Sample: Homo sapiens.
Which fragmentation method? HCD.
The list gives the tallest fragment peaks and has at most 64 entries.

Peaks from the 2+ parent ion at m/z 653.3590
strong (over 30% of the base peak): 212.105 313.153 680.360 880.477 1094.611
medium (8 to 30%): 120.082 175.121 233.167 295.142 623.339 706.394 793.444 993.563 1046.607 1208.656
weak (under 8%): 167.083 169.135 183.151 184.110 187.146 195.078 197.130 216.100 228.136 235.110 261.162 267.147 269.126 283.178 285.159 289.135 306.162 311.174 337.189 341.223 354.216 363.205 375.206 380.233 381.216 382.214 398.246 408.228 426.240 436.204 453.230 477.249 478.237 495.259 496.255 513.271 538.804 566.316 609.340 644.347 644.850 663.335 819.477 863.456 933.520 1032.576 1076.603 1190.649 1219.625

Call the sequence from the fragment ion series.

Taking the precursor at m/z 653.3590 with its charge of 2+, we get a neutral mass of 1304.703 Da.

Stepping through the y ions from the C-terminus, beginning from water plus a proton (19.018):
y1 175.121: +156.103 = R
y2 306.162: +131.041 = M
y3 453.230: +147.068 = F
y4 566.316: +113.086 = L/I
y5 623.339: +57.023 = G
y6 680.360: +57.021 = G
y7 793.444: +113.084 = L/I
y8 880.477: +87.033 = S
y9 993.563: +113.086 = L/I
y10 1094.611: +101.048 = T
y11 1208.656: +114.045 = N
Whole peptide (MH+) minus the last y ion: 97.05 = P

The b ions, taken from the N-terminus, build up from a proton (1.007):
b2 212.105: +211.098 = maybe N + P; order not shown
b3 313.153: +101.048 = T
b4 426.240: +113.087 = L/I
b5 513.271: +87.031 = S

Result: PNTISIGGLFMR, 1304.691 Da (calculated). The steps do not tell L from I, so the letters chosen there are not shown by the ladders.

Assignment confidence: very high, 99%
Assigned peaks: 120.082 (imm F), 175.121 (y1), 184.110 (a2), 195.078 (b2-NH3), 212.105 (b2), 216.100 (int. NT), 228.136 (int. IGG), 233.167 (int. LF-CO), 261.162 (int. LF), 285.159 (a3), 289.135 (y2-NH3), 295.142 (b3-H2O), 306.162 (y2), 313.153 (b3), 341.223 (int. IGGL), 375.206 (int. GGLF), 398.246 (a4), 408.228 (b4-H2O), 426.240 (b4), 436.204 (y3-NH3), 453.230 (y3), 495.259 (b5-H2O), 513.271 (b5), 538.804 (y10-H2O++), 566.316 (y4), 623.339 (y5), 644.347 (prec-H2O++), 644.850 (prec-NH3++), 663.335 (y6-NH3), 680.360 (y6), 793.444 (y7), 863.456 (y8-NH3), 880.477 (y8), 993.563 (y9), 1076.603 (y10-H2O), 1094.611 (y10), 1190.649 (y11-H2O), 1208.656 (y11)